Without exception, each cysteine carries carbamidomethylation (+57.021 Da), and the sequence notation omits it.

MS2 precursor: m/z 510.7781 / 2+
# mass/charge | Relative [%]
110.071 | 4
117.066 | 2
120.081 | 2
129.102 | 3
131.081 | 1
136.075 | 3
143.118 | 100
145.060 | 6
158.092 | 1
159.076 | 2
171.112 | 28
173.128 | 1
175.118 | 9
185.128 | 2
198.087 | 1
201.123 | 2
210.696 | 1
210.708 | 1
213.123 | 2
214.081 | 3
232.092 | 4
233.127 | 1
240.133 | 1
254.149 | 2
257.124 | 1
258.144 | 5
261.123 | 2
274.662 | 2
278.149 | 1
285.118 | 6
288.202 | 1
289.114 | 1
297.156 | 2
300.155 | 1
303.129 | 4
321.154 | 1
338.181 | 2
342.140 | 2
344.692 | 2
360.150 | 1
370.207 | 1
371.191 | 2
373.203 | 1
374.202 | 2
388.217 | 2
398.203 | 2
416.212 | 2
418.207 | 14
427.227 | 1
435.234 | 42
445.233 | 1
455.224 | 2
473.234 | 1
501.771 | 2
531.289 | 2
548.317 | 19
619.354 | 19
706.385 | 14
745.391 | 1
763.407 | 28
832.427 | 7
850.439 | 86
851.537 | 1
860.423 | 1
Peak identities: y1 at 175.12, y2 at 338.18, y3 at 435.23, y4 at 548.32, y5 at 619.35, y6 at 706.39, y7 at 763.41, y8 at 850.44, b2 at 171.11, b3 at 258.14, b6 at 473.23, y1-17 at 158.09, y2-17 at 321.15, y3-17 at 418.21, y4-17 at 531.29, y6-18^2+ at 344.69, y7-18 at 745.39, y7-18^2+ at 373.20, y8-18 at 832.43, b3-18 at 240.13, b4-18 at 297.16, b6-18 at 455.22, a2 at 143.12, parent-18^2+ at 501.77, internal SG-28 at 117.07, internal SA-28 at 131.08, internal SG at 145.06, internal SA at 159.08, internal IS-28 at 173.13, internal AL at 185.13, internal IS at 201.12, internal SGS-18 at 214.08, internal SGS at 232.09, internal PY-28 at 233.13, internal PY at 261.12, internal SGSA at 303.13, imm Y at 136.08
Sequence: GISGSALPYR - 99%
Modified residues: none; Formula: C45H73N13O14; Error: +1.6 ppm; Share of listed intensity explained: 90%; Observed mass: 1019.542 Da

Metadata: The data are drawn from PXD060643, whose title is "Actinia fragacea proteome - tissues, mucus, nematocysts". Species sampled: Actinia fragacea. Sample details: material: nematocysts; extract: SDT buffer protein extract, trypsin digest. Digestion: trypsin. Analysis was carried out on Q Exactive HF.